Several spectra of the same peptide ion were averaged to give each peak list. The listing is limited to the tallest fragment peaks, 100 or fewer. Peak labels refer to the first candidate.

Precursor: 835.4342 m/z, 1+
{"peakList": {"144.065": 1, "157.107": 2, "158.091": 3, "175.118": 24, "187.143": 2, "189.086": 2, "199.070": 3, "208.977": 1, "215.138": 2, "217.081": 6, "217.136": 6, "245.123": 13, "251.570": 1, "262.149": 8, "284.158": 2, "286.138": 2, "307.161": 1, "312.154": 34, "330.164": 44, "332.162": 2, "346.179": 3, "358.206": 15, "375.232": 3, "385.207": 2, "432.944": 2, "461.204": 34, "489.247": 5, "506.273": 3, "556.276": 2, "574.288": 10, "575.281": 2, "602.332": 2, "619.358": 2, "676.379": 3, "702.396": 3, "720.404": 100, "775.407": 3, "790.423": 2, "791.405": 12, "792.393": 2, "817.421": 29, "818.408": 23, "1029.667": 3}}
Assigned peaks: y1 +R 175.118, y2 +S 262.149, y3 +I 375.232, y4 +M 506.273, y5 +L 619.358, y6 +T 720.404, b2 +DT 217.081, b3 +L 330.164, b4 +M 461.204, b5 +I 574.288, y1-H2O 157.107, y4-NH3 489.247, y5-NH3 602.332, y6-H2O 702.396, b5-H2O 556.276, a2 189.086, precursor-H2O 817.421, precursor-NH3 818.408, int TL-CO 187.143, int TL 215.138, int MIS 332.162, int TLM 346.179
Interpretation: DTLMISR
Match probability: 99%
Modifications: none | Chemical formula: C34H62N10O12S | Monoisotopic mass: 834.4269 Da | Explained intensity: 74% | Bond coverage: 6 of 6 | Residues the ladder does not order: none

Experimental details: Fragmentation | HCD.